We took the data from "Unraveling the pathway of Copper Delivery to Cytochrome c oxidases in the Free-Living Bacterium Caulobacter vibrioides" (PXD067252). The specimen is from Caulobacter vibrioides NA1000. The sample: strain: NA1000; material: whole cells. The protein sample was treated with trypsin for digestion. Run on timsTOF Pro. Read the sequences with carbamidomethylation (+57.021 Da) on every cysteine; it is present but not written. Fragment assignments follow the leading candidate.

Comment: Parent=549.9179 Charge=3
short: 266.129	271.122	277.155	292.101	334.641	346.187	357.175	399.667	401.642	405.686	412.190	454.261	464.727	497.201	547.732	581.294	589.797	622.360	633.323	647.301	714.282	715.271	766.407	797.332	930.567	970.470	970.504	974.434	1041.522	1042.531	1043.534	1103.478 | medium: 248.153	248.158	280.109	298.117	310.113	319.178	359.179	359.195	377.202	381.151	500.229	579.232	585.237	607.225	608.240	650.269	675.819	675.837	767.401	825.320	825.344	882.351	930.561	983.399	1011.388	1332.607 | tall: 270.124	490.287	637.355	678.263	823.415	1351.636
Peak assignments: 248.158 = y2 | 377.202 = y3 | 490.287 = y4 | 637.355 = y5 | 319.178 = y5 2+ | 766.407 = y6 | 823.415 = y7 | 970.504 = y8 | 1041.522 = y9 | 589.797 = y10 2+ | 647.301 = y11 2+ | 675.819 = y12 2+ | 298.117 = b2 | 607.225 = b5 | 678.263 = b6 | 825.320 = b7 | 882.351 = b8 | 1011.388 = b9 | 359.195 = y3-H2O | 1332.607 = y12-H2O | 280.109 = b2-H2O | 497.201 = b9-H2O 2+ | 270.124 = a2 | 579.232 = a5 | 650.269 = a6 | 797.332 = a7 | 983.399 = a9 | 310.113 = int GDH | 381.151 = int GDHA | 1042.531 = y9 isotope | 1043.534 = y9 2nd isotope
Proposed peptides:
1. [Glu->pyro-Glu]-EWGDHAFGEFLETK (70%)
Neutral mass: 1646.732 Da